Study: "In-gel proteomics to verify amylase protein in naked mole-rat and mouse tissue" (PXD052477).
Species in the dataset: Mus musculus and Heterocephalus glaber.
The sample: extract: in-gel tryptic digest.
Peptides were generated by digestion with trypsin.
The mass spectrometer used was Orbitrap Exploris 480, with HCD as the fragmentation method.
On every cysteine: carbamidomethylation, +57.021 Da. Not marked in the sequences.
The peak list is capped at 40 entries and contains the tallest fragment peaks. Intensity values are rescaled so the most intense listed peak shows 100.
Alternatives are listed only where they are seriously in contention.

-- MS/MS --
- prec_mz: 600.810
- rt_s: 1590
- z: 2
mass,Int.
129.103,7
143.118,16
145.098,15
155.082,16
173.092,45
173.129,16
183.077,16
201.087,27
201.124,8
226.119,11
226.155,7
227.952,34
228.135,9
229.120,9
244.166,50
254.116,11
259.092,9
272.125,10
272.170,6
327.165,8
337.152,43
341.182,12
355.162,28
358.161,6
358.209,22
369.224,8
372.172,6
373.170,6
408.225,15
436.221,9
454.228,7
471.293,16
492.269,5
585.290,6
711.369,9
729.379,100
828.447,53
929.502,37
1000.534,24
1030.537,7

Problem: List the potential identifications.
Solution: EAATVEELNPK
Probability correct: 99%

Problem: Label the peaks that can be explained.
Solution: y1-18 at 129.103, a2 at 173.092, internal-TV-28 at 173.129, b2-18 at 183.077, b2 at 201.087, internal-TV at 201.124, y2-18 at 226.155, internal-LN at 228.135, internal-VE at 229.120, y2 at 244.166, b3-18 at 254.116, internal-EE at 259.092, b3 at 272.125, y3-17 at 341.182, b4-18 at 355.162, internal-VEE at 358.161, y3 at 358.209, b4 at 373.170, b5-18 at 454.228, y4 at 471.293, y6-18 at 711.369, y6 at 729.379, y7 at 828.447, y8 at 929.502, y9 at 1000.534